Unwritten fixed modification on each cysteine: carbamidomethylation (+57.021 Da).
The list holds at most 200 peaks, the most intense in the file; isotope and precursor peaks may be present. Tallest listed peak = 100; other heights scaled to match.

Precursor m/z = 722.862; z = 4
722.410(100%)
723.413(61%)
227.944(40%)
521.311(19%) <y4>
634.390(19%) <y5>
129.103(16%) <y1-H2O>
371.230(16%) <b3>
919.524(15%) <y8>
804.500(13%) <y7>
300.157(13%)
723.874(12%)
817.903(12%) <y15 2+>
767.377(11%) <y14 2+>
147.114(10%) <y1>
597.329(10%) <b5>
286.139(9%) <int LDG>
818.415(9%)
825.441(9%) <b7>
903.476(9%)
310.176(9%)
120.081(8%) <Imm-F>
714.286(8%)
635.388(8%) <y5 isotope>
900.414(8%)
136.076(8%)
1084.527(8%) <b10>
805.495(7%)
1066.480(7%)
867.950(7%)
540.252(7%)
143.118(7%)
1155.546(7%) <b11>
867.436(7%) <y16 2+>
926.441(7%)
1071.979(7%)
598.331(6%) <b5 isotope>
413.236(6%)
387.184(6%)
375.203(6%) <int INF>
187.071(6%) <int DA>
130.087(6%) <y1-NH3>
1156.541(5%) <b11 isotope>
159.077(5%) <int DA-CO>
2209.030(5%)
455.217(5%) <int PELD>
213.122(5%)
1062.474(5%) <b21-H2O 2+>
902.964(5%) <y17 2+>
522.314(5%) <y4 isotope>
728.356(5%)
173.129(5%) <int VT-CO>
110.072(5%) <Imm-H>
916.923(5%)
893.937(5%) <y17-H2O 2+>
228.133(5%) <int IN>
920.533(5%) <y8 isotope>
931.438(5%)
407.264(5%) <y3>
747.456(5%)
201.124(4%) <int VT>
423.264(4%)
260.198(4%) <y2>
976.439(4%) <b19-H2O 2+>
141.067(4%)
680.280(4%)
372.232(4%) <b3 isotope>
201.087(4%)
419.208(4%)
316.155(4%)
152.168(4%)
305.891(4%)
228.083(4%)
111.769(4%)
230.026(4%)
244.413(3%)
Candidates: {"KIEPELDGSDAVTSHDSSTN(deam)GLINFIK": 0.99}
PTMs: deamidation on N20; Backbone bonds with an ion: 14 of 26; Order not fixed by the main ion series: K1-E3, P4-E5, L6-D7, G8-D10, S14-T19, G21-L22

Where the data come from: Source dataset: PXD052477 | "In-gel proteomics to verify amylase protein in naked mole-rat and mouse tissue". Organisms in this study: Mus musculus and Heterocephalus glaber. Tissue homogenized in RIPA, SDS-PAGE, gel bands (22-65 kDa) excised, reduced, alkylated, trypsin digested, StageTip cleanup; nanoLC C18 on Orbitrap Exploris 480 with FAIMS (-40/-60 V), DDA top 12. Sample conditions: extract: in-gel tryptic digest. Digestion of the proteins employed trypsin. Instrument = Orbitrap Exploris 480; fragmentation = HCD.